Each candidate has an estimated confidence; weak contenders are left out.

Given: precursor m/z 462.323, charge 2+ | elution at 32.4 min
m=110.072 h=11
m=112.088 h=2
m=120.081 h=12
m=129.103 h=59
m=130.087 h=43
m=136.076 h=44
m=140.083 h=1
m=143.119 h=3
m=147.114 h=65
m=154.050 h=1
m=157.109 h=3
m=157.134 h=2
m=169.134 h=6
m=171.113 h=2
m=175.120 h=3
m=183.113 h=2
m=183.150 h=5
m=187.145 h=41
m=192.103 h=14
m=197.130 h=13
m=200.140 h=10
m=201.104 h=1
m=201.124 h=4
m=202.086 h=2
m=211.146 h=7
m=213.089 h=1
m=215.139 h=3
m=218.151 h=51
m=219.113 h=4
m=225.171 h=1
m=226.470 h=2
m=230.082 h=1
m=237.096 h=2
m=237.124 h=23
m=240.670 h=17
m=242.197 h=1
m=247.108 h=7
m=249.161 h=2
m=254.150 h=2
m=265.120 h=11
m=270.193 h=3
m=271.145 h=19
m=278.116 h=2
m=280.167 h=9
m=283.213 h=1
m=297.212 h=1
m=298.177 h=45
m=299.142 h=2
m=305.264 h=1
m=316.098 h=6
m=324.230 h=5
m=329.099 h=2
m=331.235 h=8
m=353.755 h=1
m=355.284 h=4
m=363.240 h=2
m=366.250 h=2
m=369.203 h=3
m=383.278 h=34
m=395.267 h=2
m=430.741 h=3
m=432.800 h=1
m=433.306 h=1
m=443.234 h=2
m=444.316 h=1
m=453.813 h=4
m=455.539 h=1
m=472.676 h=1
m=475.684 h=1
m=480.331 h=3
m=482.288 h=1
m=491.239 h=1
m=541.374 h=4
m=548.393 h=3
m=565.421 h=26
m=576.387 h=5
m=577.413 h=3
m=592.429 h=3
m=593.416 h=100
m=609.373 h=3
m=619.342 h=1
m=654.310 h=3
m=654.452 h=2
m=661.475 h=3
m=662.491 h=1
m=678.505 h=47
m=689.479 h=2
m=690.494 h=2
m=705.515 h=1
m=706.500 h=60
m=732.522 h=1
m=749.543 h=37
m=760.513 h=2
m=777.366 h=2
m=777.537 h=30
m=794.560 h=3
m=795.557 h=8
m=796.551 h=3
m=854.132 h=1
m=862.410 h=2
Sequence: RLLPLLAK
ID confidence: confident
Competing matches: -
PTMs: none | Calculated mass: 922.6328 Da | Intensity explained: 64% | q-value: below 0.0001
Annotated peaks: 147.11 = y(1) +K; 218.15 = y(2) +A; 331.24 = y(3) +L; 444.32 = y(4) +L; 541.37 = y(5) +P; 654.45 = y(6) +L; 270.19 = b(2) +RL; 383.28 = b(3) +L; 480.33 = b(4) +P; 240.67 = b(4)^2; 593.42 = b(5) +L; 297.21 = b(5)^2; 706.50 = b(6) +L; 353.76 = b(6)^2; 777.54 = b(7) +A; 129.10 = y(1)-18; 130.09 = y(1)-17; 200.14 = y(2)-18; 201.12 = y(2)-17; 366.25 = b(3)-17; 576.39 = b(5)-17; 689.48 = b(6)-17; 760.51 = b(7)-17; 242.20 = a(2); 355.28 = a(3); 565.42 = a(5); 678.51 = a(6); 749.54 = a(7); 453.81 = p-17^2; 183.15 = internal-LP-28; 211.15 = internal-LP; 324.23 = internal-LLP; 395.27 = internal-PLLA; 112.09 = imm. R-17

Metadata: Protein cleavage by trypsin. The experiment used HCD for fragmentation.